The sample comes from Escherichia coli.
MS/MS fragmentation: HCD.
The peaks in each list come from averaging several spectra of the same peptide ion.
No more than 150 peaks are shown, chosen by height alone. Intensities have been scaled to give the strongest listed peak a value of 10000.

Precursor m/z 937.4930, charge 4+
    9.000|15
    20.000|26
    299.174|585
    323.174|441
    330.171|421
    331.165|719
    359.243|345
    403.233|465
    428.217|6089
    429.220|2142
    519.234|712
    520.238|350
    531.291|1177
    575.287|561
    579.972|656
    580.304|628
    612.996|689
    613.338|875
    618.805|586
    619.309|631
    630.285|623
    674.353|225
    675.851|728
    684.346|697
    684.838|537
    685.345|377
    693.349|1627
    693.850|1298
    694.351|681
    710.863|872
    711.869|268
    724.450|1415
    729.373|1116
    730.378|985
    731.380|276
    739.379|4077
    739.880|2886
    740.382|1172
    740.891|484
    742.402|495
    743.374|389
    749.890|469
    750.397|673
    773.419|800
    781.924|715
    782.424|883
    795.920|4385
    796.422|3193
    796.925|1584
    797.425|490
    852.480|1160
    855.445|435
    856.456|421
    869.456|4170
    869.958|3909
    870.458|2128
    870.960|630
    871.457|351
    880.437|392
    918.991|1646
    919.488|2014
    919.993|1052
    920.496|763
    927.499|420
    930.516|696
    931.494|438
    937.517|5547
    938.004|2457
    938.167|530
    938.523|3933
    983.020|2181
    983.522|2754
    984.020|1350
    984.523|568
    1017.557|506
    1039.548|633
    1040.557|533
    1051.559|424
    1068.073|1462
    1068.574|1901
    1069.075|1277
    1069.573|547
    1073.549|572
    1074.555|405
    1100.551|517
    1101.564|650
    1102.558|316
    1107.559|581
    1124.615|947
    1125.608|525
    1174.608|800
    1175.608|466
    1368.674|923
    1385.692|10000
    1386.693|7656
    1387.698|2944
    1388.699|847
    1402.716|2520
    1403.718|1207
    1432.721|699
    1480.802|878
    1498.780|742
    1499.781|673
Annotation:
- 403.233: y3
- 531.291: y5
- 773.419: y7
- 1073.549: y9
- 1174.608: y10
- 630.285: b6
- 743.374: b7
- 880.437: b8
- 1107.559: b10
- 618.805: b11++
- 710.863: b13++
- 739.379: b14++
- 795.920: b15++
- 869.456: b16++
- 579.972: b16+++
- 918.991: b17++
- 612.996: b17+++
- 983.020: b18++
- 1039.548: b19++
- 1068.073: b20++
- 1124.615: b21++
- 1368.674: y12-H2O
- 684.838: y12-H2O++
- 1402.716: b13-H2O
- 299.174: int. QIG
- 429.220: int. WLE
- 580.304: b16+++ M+1
- 613.338: b17+++ M+1
- 619.309: b11++ M+1
- 685.345: y12-H2O++ M+1
- 739.880: b14++ M+1
- 740.382: b14++ M+2
- 740.891: b14++ M+3
- 796.422: b15++ M+1
- 796.925: b15++ M+2
- 797.425: b15++ M+3
- 869.958: b16++ M+1
- 870.458: b16++ M+2
- 870.960: b16++ M+3
- 919.488: b17++ M+1
- 919.993: b17++ M+2
- 920.496: b17++ M+3
- 983.522: b18++ M+1
- 984.020: b18++ M+2
- 984.523: b18++ M+3
- 1068.574: b20++ M+1
- 1069.075: b20++ M+2
- 1069.573: b20++ M+3
- 1074.555: y9 M+1
- 1175.608: y10 M+1
- 1403.718: b13-H2O M+1
ID: DRVSGDIHNIELAGIFVQIGLLPN(deam)TNWLEGAVER
Confidence in the match: 95%
Chemical formula: C167H264N46O52 | Explained intensity: 51% | Backbone bonds with an ion: 19 of 33 | Protein match: Alkyl hydroperoxide reductase subunit F (ahpF, P35340) | Protein positions: 431-464